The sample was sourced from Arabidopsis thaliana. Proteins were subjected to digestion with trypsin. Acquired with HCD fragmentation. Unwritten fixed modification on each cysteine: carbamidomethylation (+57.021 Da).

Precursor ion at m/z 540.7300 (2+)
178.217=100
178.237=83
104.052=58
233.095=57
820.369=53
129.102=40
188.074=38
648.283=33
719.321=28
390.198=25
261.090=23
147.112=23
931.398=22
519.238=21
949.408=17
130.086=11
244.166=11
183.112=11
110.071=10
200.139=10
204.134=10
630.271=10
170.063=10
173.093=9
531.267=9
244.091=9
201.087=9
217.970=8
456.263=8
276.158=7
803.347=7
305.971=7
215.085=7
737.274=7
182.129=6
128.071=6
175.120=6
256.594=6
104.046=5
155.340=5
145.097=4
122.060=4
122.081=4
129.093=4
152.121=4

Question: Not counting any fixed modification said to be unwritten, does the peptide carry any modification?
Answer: Modifications to report: none.

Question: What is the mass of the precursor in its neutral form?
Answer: 1079.445 Da, which is the difference m/z − 1.00728 multiplied by 2.

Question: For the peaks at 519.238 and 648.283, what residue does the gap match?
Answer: The spacing of 129.045 matches glutamate (E), whose residue mass is 129.043.

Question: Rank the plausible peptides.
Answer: METAEENEK
Chance of being right: 99%

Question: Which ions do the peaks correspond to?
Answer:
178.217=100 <unknown>
178.237=83 <unknown>
104.052=58 <imm. M>
233.095=57 <a2>
820.369=53 <y7>
129.102=40 <y1-H2O>
188.074=38 <unknown>
648.283=33 <y5>
719.321=28 <y6>
390.198=25 <y3>
261.090=23 <b2>
147.112=23 <y1>
931.398=22 <y8-H2O>
519.238=21 <y4>
949.408=17 <y8>
130.086=11 <y1-NH3>
244.166=11 <unknown>
183.112=11 <unknown>
110.071=10 <unknown>
200.139=10 <unknown>
204.134=10 <unknown>
630.271=10 <y5-H2O>
170.063=10 <unknown>
173.093=9 <internal TA>
531.267=9 <unknown>
244.091=9 <internal EN>
201.087=9 <internal AE>
217.970=8 <unknown>
456.263=8 <unknown>
276.158=7 <y2>
803.347=7 <y7-NH3>
305.971=7 <unknown>
215.085=7 <unknown>
737.274=7 <unknown>
182.129=6 <unknown>
128.071=6 <unknown>
175.120=6 <unknown>
256.594=6 <unknown>
104.046=5 <unknown>
155.340=5 <unknown>
145.097=4 <internal TA-CO>
122.060=4 <unknown>
122.081=4 <unknown>
129.093=4 <unknown>
152.121=4 <unknown>

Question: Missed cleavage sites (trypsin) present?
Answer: It has none.

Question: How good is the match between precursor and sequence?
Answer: The computed m/z is 540.7293; the error is therefore +1.2 ppm.